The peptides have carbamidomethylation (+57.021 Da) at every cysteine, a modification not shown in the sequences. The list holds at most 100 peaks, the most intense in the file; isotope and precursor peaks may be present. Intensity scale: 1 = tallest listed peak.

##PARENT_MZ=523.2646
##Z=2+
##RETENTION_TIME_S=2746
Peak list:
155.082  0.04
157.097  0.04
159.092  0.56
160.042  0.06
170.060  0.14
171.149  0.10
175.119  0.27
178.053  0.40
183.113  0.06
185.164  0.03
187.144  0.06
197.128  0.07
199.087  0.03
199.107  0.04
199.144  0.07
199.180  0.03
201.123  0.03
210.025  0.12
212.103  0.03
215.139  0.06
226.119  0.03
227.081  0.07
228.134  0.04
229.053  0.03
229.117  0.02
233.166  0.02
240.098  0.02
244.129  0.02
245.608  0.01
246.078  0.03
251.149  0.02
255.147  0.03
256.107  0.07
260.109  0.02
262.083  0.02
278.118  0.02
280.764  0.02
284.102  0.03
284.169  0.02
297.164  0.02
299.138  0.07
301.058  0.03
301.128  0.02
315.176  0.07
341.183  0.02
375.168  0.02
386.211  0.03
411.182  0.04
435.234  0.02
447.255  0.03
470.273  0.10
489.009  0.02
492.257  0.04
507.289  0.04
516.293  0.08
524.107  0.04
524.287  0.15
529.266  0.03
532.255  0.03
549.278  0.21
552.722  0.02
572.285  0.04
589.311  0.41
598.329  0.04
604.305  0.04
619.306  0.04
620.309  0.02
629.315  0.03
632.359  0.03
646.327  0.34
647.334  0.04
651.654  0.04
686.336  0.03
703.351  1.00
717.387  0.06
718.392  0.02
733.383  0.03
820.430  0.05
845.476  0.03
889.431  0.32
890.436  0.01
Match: GVWGGPGPYR
Assignment confidence: 99%
Molecular formula: C49H68N14O12 | Calculated mass: 1044.5141 Da | Cleavages seen: 7 of 9 | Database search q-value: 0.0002
Peak identities:
155.082: int GP
157.097: b2
159.092: Imm-W
175.119: y1
212.103: int GGP
301.128: int WGG
435.234: y3
492.257: y4
572.285: y5-NH3
589.311: y5
646.327: y6
647.334: y6 13C
703.351: y7
889.431: y8
890.436: y8 13C

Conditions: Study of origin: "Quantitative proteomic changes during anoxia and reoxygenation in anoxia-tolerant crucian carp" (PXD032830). The study asks how the proteome of the anoxia-tolerant crucian carp responds to anoxia and reoxygenation. Brain, heart and liver from fish kept in normoxia, five days of anoxia, or five days of anoxia plus one day of reoxygenation (six fish per group) were analysed by label-free proteomics. The sample: organism: Carassius carassius. Cleavage enzyme: trypsin. The mass spectrometer used for acquisition was Q Exactive.